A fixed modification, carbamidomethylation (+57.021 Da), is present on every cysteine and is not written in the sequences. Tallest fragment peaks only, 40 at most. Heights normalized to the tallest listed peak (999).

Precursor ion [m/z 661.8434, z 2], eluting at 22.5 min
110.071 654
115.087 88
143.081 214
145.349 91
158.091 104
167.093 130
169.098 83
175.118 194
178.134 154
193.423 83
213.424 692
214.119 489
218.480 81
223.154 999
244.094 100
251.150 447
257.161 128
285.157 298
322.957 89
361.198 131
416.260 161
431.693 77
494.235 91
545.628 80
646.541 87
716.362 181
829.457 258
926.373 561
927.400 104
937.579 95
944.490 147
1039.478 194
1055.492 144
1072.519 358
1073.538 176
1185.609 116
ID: HIQDIGQDQLR - very strong
Modified residues: none
Formula: C55H91N19O19
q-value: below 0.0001
Neutral mass: 1321.672 Da
Order not shown by the fragments: G6-D8, Q9-L10
Labelled peaks:
110.071 654 imm(H)
115.087 88 unknown
143.081 214 unknown
145.349 91 unknown
158.091 104 y1-NH3
167.093 130 unknown
169.098 83 unknown
175.118 194 y1
178.134 154 unknown
193.423 83 unknown
213.424 692 unknown
214.119 489 unknown
218.480 81 unknown
223.154 999 a2
244.094 100 QD internal
251.150 447 b2
257.161 128 unknown
285.157 298 unknown
322.957 89 unknown
361.198 131 b3-H2O
416.260 161 y3
431.693 77 unknown
494.235 91 b4
545.628 80 unknown
646.541 87 unknown
716.362 181 y6
829.457 258 y7
926.373 561 unknown
927.400 104 unknown
937.579 95 unknown
944.490 147 y8
1039.478 194 unknown
1055.492 144 y9-NH3
1072.519 358 y9
1073.538 176 unknown
1185.609 116 y10

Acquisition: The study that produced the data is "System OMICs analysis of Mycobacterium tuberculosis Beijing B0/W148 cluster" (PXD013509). The biological material was derived from Mycobacterium tuberculosis. The sample: material: cells; medium: Middlebrook 7H9 with OADC; extract: whole-cell lysate, in-gel trypsin digest. enzyme=trypsin. Acquired on Q Exactive.